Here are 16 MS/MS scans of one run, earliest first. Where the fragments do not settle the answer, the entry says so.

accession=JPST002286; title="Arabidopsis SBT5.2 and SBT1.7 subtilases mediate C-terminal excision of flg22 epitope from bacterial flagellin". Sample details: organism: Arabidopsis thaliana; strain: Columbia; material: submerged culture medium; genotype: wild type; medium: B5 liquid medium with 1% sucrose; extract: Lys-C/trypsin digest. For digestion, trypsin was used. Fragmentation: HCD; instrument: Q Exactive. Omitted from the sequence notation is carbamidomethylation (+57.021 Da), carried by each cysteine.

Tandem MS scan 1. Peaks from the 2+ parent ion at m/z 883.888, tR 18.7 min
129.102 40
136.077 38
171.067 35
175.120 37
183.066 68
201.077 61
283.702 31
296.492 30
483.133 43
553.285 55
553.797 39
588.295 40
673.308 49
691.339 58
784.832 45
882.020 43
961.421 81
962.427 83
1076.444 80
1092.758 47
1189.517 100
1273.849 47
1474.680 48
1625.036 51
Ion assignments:
- 136.077: imm. Y
- 175.120: y1
- 691.339: b7
- 961.421: y7
- 962.427: y7 isotope
- 1076.444: y8
- 1189.517: y9
Candidate: YGGDGKLDYDQNEHR [high]
Calculated monoisotopic mass: 1765.7656 Da
Intensity explained: 38%

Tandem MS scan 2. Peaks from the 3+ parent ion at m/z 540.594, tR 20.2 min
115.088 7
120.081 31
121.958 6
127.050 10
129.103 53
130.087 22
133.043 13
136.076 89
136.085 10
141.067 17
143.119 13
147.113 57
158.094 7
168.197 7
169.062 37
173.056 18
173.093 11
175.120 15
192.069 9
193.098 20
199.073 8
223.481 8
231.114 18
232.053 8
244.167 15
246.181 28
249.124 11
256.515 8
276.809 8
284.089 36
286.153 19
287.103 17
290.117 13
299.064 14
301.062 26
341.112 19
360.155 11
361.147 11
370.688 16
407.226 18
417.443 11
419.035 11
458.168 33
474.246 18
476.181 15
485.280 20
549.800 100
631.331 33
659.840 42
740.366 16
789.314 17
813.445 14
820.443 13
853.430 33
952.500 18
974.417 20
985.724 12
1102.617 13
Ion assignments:
- 129.103: y1-H2O
- 130.087: y1-NH3
- 136.076: imm. Y
- 147.113: y1
- 169.062: b2-H2O
- 173.056: internal GD
- 246.181: y2
- 284.089: b3-H2O
- 286.153: internal ER
- 341.112: b4-H2O
- 407.226: y8^2
- 485.280: y9^2
- 549.800: y10^2
- 631.331: y11^2
- 659.840: y12^2
- 789.314: b7-H2O
- 813.445: y8
Candidate: EGDGYERPNEGAVVK [very high]
Calculated monoisotopic mass: 1618.7587 Da
Intensity explained: 52%

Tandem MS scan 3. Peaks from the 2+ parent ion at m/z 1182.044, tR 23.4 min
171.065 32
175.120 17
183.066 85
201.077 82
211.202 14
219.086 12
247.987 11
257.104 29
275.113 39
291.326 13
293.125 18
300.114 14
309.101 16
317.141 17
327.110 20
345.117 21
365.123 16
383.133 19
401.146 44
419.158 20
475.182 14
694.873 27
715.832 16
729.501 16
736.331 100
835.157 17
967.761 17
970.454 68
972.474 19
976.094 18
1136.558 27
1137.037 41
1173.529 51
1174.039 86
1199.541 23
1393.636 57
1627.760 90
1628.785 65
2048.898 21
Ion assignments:
- 175.120: y1
- 300.114: b2-NH3
- 317.141: b2
- 736.331: y6
- 970.454: b9
- 1173.529: precursor-NH3^2
- 1174.039: precursor-NH3^2 isotope
- 1199.541: y11
- 1393.636: y13
- 1627.760: b16
Candidate: CRPAVTGNNPPPPGPDCCAVAR [low]

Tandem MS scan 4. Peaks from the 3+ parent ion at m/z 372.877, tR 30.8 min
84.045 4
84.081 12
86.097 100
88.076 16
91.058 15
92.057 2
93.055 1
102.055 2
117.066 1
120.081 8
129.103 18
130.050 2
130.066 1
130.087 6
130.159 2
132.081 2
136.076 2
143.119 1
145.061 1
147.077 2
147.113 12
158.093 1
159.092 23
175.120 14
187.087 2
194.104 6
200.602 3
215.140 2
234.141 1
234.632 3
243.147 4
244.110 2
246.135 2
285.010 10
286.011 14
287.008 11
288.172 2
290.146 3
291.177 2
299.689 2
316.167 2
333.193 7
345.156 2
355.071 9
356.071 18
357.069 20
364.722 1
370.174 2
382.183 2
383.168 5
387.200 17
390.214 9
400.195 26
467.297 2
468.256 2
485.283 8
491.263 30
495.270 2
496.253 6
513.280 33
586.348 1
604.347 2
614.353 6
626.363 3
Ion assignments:
- 84.045: imm. Q-NH3
- 84.081: imm. K-NH3
- 86.097: imm. L/I
- 129.103: y1-H2O
- 130.087: y1-NH3
- 147.113: y1
- 159.092: imm. W
- 200.602: b3^2
- 215.140: internal IT
- 244.110: internal GW
- 246.135: y4^2
- 316.167: y2-NH3
- 333.193: y2
- 345.156: internal TGW
- 382.183: b3-H2O
- 383.168: b3-NH3
- 390.214: y3
- 400.195: b3
- 485.283: a4
- 491.263: y4
- 495.270: b4-H2O
- 496.253: b4-NH3
- 513.280: b4
- 604.347: y5
- 626.363: b5
Candidate: QRDIITGWK [very high]
Calculated monoisotopic mass: 1115.6087 Da
Intensity explained: 60%

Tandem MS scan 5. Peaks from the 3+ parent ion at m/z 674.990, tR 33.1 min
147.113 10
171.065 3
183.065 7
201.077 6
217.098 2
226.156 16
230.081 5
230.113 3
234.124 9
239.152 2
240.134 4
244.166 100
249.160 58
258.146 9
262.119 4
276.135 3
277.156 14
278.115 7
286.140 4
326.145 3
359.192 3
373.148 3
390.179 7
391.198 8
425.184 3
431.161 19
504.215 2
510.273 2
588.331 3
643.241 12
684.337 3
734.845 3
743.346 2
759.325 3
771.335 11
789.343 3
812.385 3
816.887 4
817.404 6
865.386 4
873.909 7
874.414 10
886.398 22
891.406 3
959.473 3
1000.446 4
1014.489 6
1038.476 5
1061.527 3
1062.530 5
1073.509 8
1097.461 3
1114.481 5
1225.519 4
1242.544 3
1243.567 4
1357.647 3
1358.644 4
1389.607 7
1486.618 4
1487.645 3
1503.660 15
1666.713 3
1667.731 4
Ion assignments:
- 147.113: y1
- 226.156: y2-H2O
- 230.113: internal TQ
- 234.124: internal NF-CO
- 244.166: y2
- 249.160: a2
- 262.119: internal NF
- 276.135: internal FQ
- 277.156: b2
- 278.115: internal YN
- 359.192: y3
- 390.179: internal NFQ
- 391.198: b3
- 425.184: internal YNF
- 431.161: internal DPSM
- 643.241: internal PDPSMD
- 734.845: y13-NH3^2
- 743.346: y13^2
- 771.335: y7-H2O
- 789.343: y7
- 816.887: y14^2
- 865.386: y15-NH3^2
- 873.909: y15^2
- 874.414: y15^2 isotope
- 886.398: y8
- 1014.489: y9
- 1357.647: y12
- 1358.644: y12 isotope
Candidate: LYNFQNTQKPDPSMDPK [very high]
Calculated monoisotopic mass: 2021.9517 Da
Intensity explained: 70%

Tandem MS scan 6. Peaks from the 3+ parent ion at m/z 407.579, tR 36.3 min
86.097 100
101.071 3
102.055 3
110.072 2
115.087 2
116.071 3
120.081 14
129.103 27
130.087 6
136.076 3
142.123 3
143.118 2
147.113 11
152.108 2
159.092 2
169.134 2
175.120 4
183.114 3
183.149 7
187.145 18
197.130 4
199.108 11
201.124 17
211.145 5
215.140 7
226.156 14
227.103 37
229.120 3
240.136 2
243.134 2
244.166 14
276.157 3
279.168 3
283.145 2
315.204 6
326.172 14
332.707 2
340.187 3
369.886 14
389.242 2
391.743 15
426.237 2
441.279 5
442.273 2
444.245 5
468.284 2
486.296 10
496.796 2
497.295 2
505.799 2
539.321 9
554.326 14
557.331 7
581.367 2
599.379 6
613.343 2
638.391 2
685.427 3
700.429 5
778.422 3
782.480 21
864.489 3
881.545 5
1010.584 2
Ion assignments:
- 86.097: imm. L/I
- 102.055: imm. E
- 129.103: y1-H2O
- 130.087: y1-NH3
- 147.113: y1
- 169.134: internal VP-CO
- 183.149: a2
- 197.130: internal VP
- 199.108: internal PE-CO
- 201.124: internal EV-CO
- 211.145: b2
- 215.140: internal LE-CO
- 226.156: y2-H2O
- 227.103: internal PE
- 229.120: internal EV
- 243.134: internal LE
- 244.166: y2
- 279.168: y5^2
- 315.204: y3
- 326.172: internal PEV
- 332.707: b6^2
- 340.187: b3
- 369.886: y10^3
- 391.743: y7^2
- 426.237: y4-H2O
- 441.279: y8^2
- 444.245: y4
- 468.284: internal PKLE
- 496.796: y9-H2O^2
- 505.799: y9^2
- 539.321: y5-H2O
- 554.326: y10^2
- 557.331: y5
- 685.427: y6
- 782.480: y7
- 881.545: y8
- 1010.584: y9
Candidate: LPEVPKLEAPK [very high]
Calculated monoisotopic mass: 1219.7176 Da
Intensity explained: 79%

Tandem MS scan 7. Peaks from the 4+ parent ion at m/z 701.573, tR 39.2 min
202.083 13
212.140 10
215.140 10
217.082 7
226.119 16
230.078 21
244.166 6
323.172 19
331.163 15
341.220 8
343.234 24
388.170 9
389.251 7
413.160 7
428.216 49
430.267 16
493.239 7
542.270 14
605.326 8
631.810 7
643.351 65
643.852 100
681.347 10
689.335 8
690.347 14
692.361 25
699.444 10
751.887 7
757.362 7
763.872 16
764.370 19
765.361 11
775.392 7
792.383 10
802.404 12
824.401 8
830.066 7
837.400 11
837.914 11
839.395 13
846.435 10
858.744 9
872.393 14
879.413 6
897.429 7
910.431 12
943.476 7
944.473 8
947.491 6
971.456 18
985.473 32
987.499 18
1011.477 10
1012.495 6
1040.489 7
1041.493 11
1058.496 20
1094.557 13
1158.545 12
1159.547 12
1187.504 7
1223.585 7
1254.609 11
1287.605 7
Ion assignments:
- 202.083: a2
- 230.078: b2
- 389.251: y3
- 605.326: y5
- 692.361: y6
- 765.361: y13^2
- 775.392: y7-CH4SO
- 839.395: y7
- 846.435: y8-CH4SO
- 858.744: y23^3
- 910.431: y8
- 1011.477: y9
- 1094.557: y10-CH4SO
- 1158.545: y10
- 1159.547: y10 isotope
- 1223.585: y11-CH4SO
- 1287.605: y11
Candidate: NDSNSATDREALNKEFTAM(+15.99)SSELTR [high]
Calculated monoisotopic mass: 2802.2726 Da
Intensity explained: 21%
Likely interfering peptide: DWREDGIVSPVK (2+, m/z 700.86): y3 343.234, y4 430.267, y7 699.444, b7 872.393, b8 971.456, b9 1058.496, b11 1254.609

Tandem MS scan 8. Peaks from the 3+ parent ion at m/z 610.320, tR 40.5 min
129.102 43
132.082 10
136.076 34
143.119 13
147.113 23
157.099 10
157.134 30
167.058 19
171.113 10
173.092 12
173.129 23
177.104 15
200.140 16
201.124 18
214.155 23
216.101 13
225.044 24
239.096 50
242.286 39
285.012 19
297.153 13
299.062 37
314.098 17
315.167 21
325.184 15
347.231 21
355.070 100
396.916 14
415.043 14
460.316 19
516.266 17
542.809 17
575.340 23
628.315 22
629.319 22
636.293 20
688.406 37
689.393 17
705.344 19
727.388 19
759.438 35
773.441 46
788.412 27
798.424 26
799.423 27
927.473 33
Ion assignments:
- 129.102: y1-H2O
- 147.113: y1
- 347.231: y3
- 460.316: y4
- 516.266: y9^2
- 575.340: y5
- 628.315: b5
- 727.388: b6
- 773.441: y7
- 798.424: b7
- 799.423: b7 isotope
- 927.473: b8
Candidate: WGRVEVAEEPTDITVK [very high]
Calculated monoisotopic mass: 1827.9367 Da
Intensity explained: 28%

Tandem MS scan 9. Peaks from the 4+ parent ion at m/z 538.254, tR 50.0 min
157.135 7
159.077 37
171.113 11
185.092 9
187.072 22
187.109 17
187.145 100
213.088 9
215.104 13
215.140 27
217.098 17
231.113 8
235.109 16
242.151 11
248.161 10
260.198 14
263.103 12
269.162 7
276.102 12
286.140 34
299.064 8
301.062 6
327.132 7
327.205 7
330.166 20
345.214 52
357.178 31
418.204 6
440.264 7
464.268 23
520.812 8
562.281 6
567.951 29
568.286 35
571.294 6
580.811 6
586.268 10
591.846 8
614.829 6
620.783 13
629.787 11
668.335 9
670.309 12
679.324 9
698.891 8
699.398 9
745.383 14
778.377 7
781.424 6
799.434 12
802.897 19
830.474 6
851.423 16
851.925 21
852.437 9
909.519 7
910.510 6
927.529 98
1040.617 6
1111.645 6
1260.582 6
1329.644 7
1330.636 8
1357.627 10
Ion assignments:
- 159.077: a2
- 187.072: b2
- 248.161: y2
- 327.132: internal PDN
- 327.205: y3-H2O
- 345.214: y3
- 567.951: y14^3
- 568.286: y14^3 isotope
- 614.829: y10^2
- 745.383: y12^2
- 802.897: y13^2
- 851.423: y14^2
- 851.925: y14^2 isotope
Candidate: GEFDPDNFFRHEQSVPTK [high]
Calculated monoisotopic mass: 2148.9865 Da
Intensity explained: 27%

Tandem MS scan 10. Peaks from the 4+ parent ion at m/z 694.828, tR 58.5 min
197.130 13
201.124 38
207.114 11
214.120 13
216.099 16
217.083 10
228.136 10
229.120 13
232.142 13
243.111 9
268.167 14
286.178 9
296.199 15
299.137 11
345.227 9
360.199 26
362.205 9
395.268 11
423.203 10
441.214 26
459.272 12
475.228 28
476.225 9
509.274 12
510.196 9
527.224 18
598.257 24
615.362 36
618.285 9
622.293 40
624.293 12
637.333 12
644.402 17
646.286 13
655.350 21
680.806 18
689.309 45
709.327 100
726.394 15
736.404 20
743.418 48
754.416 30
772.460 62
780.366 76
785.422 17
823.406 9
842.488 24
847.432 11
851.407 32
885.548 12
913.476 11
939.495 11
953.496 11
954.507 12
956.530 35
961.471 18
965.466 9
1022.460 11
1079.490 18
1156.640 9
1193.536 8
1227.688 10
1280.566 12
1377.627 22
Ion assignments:
- 197.130: internal PV
- 201.124: internal SL
- 217.083: internal SE
- 243.111: internal GNA
- 268.167: internal VVS-H2O
- 286.178: internal VVS
- 296.199: internal PVV
- 299.137: internal PSN
- 360.199: y3
- 395.268: internal PVVV
- 441.214: b6-H2O
- 475.228: y4
- 527.224: internal PSNGGN
- 622.293: y5
- 637.333: b8-H2O
- 655.350: b8
- 680.806: y14-NH3^2
- 689.309: y14^2
- 709.327: y6
- 736.404: b9-H2O
- 754.416: b9
- 780.366: y7
- 851.407: y8
- 1022.460: y10
- 1079.490: y11
- 1193.536: y12
- 1280.566: y13
- 1377.627: y14
Candidate: SGGGSLPVVVSESGWPSNGGNAASFDNAR [high]
Calculated monoisotopic mass: 2775.2848 Da
Intensity explained: 54%

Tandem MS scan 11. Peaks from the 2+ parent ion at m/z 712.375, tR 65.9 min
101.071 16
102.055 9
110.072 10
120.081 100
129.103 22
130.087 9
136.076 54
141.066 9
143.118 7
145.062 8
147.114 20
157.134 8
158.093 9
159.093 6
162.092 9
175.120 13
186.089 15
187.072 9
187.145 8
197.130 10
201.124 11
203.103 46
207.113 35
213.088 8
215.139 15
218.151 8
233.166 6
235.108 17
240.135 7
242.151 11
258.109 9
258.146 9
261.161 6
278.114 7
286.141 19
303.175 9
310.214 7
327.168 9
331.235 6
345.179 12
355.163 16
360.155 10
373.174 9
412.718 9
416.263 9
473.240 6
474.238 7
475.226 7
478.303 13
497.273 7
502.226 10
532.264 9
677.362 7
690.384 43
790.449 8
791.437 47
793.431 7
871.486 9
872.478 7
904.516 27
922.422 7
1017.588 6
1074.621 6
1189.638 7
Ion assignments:
- 120.081: imm. F
- 129.103: y1-H2O
- 130.087: y1-NH3
- 147.114: y1
- 187.145: internal IT-CO
- 197.130: internal IT-H2O
- 201.124: y2-NH3
- 207.113: a2
- 213.088: internal PD
- 215.139: internal IT
- 218.151: y2
- 233.166: internal FL-CO
- 235.108: b2
- 261.161: internal FL
- 286.141: internal DGL
- 331.235: y3
- 360.155: internal PDF
- 373.174: internal SDGL
- 473.240: internal PDFL
- 478.303: y4
- 502.226: b5-H2O
- 690.384: y6
- 791.437: y7
- 904.516: y8
- 1074.621: y10
Candidate: FSDGLITPDFLAK [very high]
Calculated monoisotopic mass: 1422.7395 Da
Intensity explained: 52%

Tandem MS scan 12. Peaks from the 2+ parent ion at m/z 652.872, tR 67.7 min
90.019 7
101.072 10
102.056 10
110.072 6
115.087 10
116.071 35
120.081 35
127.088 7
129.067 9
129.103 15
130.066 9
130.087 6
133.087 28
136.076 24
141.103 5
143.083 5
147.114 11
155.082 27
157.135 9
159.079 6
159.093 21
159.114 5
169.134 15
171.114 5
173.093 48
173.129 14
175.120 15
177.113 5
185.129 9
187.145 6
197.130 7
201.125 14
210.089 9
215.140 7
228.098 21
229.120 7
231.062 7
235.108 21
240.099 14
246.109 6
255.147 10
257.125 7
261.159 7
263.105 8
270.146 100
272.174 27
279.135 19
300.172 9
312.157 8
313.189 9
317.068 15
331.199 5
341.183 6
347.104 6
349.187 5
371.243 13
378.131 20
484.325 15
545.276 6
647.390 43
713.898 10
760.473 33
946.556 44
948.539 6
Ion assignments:
- 136.076: imm. Y
- 159.079: b2
- 159.093: imm. W
- 175.120: y1
- 228.098: b3-H2O
- 246.109: b3
- 255.147: y2-NH3
- 272.174: y2
- 341.183: b4-H2O
- 371.243: y3
- 484.325: y4
- 545.276: b5
- 647.390: y5
- 760.473: y6
- 946.556: y7
Candidate: ASSIWLYIVPR [very high]
Calculated monoisotopic mass: 1303.7289 Da
Intensity explained: 30%

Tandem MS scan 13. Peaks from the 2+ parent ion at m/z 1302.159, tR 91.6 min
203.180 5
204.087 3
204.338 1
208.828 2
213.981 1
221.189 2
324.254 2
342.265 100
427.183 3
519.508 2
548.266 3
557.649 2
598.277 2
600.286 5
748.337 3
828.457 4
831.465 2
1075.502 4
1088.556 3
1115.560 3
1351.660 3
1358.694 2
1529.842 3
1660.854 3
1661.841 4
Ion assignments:
- 427.183: b4-H2O
- 548.266: y5
- 748.337: y7
- 1075.502: y10
- 1351.660: y12
- 1660.854: y15
Candidate: DVTELIGNTPLVYLNNVAEGCVGR [low]

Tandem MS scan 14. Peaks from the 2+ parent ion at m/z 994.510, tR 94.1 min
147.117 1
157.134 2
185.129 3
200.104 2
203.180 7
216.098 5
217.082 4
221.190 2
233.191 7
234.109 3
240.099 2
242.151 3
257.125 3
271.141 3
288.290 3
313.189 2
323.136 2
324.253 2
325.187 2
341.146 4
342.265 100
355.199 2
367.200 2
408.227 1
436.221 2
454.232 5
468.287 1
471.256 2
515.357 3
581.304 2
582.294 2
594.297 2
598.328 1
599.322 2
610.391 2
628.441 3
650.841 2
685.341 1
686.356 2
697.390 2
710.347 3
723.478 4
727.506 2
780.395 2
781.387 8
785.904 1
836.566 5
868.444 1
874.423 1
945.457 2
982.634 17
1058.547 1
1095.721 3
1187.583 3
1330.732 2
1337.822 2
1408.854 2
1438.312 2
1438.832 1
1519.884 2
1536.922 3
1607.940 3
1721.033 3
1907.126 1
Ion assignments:
- 157.134: a2
- 185.129: b2
- 216.098: y2-H2O
- 217.082: y2-NH3
- 234.109: y2
- 325.187: b4-H2O
- 471.256: y5-H2O
- 598.328: b7-H2O
- 599.322: y6-H2O
- 874.423: b9
- 945.457: b10
- 1058.547: b11
- 1187.583: b12
Candidate: LASASSVEEALEIAQAALQS [high]
Calculated monoisotopic mass: 1987.0110 Da
Intensity explained: 11%

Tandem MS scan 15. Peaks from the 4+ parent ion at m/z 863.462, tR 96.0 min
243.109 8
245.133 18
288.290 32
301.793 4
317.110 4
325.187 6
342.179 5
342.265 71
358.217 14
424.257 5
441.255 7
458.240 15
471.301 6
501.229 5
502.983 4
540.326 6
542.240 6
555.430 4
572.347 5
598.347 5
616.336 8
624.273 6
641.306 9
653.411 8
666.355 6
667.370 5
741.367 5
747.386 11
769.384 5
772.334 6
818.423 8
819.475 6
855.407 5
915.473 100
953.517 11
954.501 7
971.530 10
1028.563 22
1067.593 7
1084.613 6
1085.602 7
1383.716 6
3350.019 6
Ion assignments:
- 243.109: internal NQ
- 245.133: b2
- 317.110: internal SND
- 325.187: internal PNL
- 342.179: internal VNQ
- 358.217: b3
- 424.257: internal PNLV
- 458.240: y8^2
- 471.301: b4
- 542.240: internal PAMQN
- 572.347: b5
- 616.336: y5
- 641.306: internal PAMQNV
- 653.411: b6-H2O
- 666.355: internal PNLVNQ
- 747.386: y6
- 818.423: y7
- 915.473: y8
- 953.517: b9-H2O
- 954.501: b9-NH3
- 971.530: b9
- 1028.563: y9
- 1067.593: b10-NH3
- 1084.613: b10
Candidate: IMLITVGNEILMSNDPNLVNQLLPAMQNVQK [high]
Calculated monoisotopic mass: 3449.8085 Da
Intensity explained: 61%

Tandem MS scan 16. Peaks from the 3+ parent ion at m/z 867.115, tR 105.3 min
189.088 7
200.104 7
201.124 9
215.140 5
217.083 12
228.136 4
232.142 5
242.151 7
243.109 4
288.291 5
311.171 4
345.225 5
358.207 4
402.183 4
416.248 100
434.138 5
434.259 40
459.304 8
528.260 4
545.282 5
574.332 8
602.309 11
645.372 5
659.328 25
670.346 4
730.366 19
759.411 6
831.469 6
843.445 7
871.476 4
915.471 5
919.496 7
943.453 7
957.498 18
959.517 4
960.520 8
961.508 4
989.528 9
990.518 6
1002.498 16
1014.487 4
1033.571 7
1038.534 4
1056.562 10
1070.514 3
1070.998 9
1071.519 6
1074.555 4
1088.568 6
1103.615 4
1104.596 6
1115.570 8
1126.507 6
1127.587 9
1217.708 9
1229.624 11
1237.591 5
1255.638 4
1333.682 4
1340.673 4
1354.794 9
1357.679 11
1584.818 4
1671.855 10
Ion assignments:
- 201.124: b2
- 242.151: internal LAG
- 434.138: internal SCAD
- 528.260: y4-NH3
- 545.282: y4
- 602.309: y5
- 659.328: y6
- 730.366: y7
- 843.445: y8
- 943.453: b9-H2O
- 957.498: y9
- 1038.534: y10-H2O
- 1056.562: y10
- 1074.555: b10
- 1127.587: y11
- 1255.638: y12
Candidate: TVSCADILTIAAQQAVNLAGGPSWR [high]
Calculated monoisotopic mass: 2598.3224 Da
Intensity explained: 26%